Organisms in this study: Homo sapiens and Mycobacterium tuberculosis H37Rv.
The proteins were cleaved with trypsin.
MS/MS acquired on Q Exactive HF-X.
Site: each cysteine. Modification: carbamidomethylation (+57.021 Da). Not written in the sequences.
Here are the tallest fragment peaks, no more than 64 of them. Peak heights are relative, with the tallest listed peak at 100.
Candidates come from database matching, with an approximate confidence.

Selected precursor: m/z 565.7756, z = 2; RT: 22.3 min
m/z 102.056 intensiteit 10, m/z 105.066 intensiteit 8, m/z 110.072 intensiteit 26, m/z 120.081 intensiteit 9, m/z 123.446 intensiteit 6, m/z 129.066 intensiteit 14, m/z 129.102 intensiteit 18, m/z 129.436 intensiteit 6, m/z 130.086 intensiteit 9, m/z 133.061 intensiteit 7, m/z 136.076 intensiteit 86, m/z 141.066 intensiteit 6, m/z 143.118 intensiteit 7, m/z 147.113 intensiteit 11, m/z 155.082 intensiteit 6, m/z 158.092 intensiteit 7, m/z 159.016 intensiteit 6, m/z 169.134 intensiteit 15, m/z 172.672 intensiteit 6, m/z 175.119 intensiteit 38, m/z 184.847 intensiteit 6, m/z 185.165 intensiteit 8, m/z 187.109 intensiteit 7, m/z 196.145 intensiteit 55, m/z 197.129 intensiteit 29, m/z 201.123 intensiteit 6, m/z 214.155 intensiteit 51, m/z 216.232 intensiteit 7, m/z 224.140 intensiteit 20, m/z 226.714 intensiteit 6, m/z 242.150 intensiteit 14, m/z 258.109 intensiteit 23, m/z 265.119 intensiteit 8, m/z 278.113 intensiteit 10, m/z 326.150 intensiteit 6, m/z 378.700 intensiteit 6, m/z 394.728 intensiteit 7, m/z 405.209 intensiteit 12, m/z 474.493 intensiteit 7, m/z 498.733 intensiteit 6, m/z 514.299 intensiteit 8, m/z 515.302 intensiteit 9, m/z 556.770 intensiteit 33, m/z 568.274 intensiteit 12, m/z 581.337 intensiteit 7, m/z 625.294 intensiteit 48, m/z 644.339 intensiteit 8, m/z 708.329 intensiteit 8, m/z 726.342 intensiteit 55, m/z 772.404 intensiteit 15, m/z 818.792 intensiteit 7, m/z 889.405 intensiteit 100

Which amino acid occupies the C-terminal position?
Arginine, written R.

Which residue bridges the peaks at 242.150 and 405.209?
They sit 163.059 apart, and that matches tyrosine (Y) (residue mass 163.063).

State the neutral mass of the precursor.
1129.537 Da, found by subtracting 1.00728 from the m/z and multiplying the difference by 2.

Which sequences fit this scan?
QIYTGYTER (almost certain, 99%)

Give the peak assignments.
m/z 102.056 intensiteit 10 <E immonium>, m/z 105.066 intensiteit 8 <unassigned>, m/z 110.072 intensiteit 26 <unassigned>, m/z 120.081 intensiteit 9 <unassigned>, m/z 123.446 intensiteit 6 <unassigned>, m/z 129.066 intensiteit 14 <unassigned>, m/z 129.102 intensiteit 18 <unassigned>, m/z 129.436 intensiteit 6 <unassigned>, m/z 130.086 intensiteit 9 <unassigned>, m/z 133.061 intensiteit 7 <unassigned>, m/z 136.076 intensiteit 86 <Y immonium>, m/z 141.066 intensiteit 6 <unassigned>, m/z 143.118 intensiteit 7 <unassigned>, m/z 147.113 intensiteit 11 <unassigned>, m/z 155.082 intensiteit 6 <unassigned>, m/z 158.092 intensiteit 7 <y1-NH3>, m/z 159.016 intensiteit 6 <unassigned>, m/z 169.134 intensiteit 15 <unassigned>, m/z 172.672 intensiteit 6 <unassigned>, m/z 175.119 intensiteit 38 <y1>, m/z 184.847 intensiteit 6 <unassigned>, m/z 185.165 intensiteit 8 <unassigned>, m/z 187.109 intensiteit 7 <unassigned>, m/z 196.145 intensiteit 55 <unassigned>, m/z 197.129 intensiteit 29 <unassigned>, m/z 201.123 intensiteit 6 <unassigned>, m/z 214.155 intensiteit 51 <a2>, m/z 216.232 intensiteit 7 <unassigned>, m/z 224.140 intensiteit 20 <b2-H2O>, m/z 226.714 intensiteit 6 <unassigned>, m/z 242.150 intensiteit 14 <b2>, m/z 258.109 intensiteit 23 <unassigned>, m/z 265.119 intensiteit 8 <internal YT>, m/z 278.113 intensiteit 10 <unassigned>, m/z 326.150 intensiteit 6 <unassigned>, m/z 378.700 intensiteit 6 <unassigned>, m/z 394.728 intensiteit 7 <unassigned>, m/z 405.209 intensiteit 12 <b3>, m/z 474.493 intensiteit 7 <unassigned>, m/z 498.733 intensiteit 6 <unassigned>, m/z 514.299 intensiteit 8 <unassigned>, m/z 515.302 intensiteit 9 <unassigned>, m/z 556.770 intensiteit 33 <parent-H2O++>, m/z 568.274 intensiteit 12 <y4>, m/z 581.337 intensiteit 7 <unassigned>, m/z 625.294 intensiteit 48 <y5>, m/z 644.339 intensiteit 8 <unassigned>, m/z 708.329 intensiteit 8 <b6-H2O>, m/z 726.342 intensiteit 55 <b6>, m/z 772.404 intensiteit 15 <unassigned>, m/z 818.792 intensiteit 7 <unassigned>, m/z 889.405 intensiteit 100 <y7>

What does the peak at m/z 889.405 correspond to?
The peak at m/z 889.405 belongs to y7, i.e. the last 7 residues (YTGYTER), charge 1+.

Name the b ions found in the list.
b2, b3 and b6.